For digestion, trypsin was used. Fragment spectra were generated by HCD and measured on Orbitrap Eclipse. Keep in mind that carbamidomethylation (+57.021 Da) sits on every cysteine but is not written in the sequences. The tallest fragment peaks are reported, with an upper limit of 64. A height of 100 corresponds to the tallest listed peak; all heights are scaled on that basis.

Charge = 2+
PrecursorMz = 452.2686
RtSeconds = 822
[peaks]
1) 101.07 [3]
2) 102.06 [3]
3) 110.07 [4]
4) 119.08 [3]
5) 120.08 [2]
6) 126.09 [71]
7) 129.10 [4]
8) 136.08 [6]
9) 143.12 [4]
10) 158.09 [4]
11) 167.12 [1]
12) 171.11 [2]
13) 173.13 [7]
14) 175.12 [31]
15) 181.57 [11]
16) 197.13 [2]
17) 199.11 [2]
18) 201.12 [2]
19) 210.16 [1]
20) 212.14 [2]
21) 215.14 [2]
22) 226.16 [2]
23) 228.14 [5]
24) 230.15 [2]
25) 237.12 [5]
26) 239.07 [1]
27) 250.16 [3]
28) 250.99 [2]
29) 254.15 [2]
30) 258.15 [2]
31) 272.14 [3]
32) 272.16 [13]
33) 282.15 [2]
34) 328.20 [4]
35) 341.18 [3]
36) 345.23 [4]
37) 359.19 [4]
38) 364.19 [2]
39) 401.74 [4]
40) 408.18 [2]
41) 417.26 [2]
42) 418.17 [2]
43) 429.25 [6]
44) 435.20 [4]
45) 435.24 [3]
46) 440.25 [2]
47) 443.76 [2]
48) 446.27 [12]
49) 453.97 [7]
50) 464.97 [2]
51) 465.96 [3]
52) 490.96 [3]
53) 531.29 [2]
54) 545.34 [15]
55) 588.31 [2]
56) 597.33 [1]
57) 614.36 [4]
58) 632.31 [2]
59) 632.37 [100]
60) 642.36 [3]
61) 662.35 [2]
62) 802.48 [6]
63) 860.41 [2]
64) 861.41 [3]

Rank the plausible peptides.
TK[+42.0106]SVTK[+42.0106]R
ID confidence: 0.90

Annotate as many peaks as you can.
K(ac)-NH3 immonium 126.09
K(ac) immonium 143.12
y1-NH3 158.09
internal VT-CO 173.13
y1 175.12
internal VT 201.12
internal K[+42.0106]S-CO 230.15
b2-H2O 254.15
internal K[+42.0106]S 258.15
b2 272.16
y2-NH3 328.20
b3-H2O 341.18
y2 345.23
b3 359.19
y6 2+ 401.74
y3-NH3 429.25
b4-H2O 440.25
y3 446.27
y4 545.34
y5-H2O 614.36
y5 632.37
y6 802.48

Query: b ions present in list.
b2 and b3.

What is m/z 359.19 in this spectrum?
The peak at m/z 359.19 is assigned to b3, which represents the first 3 residues (TKS), charge 1+.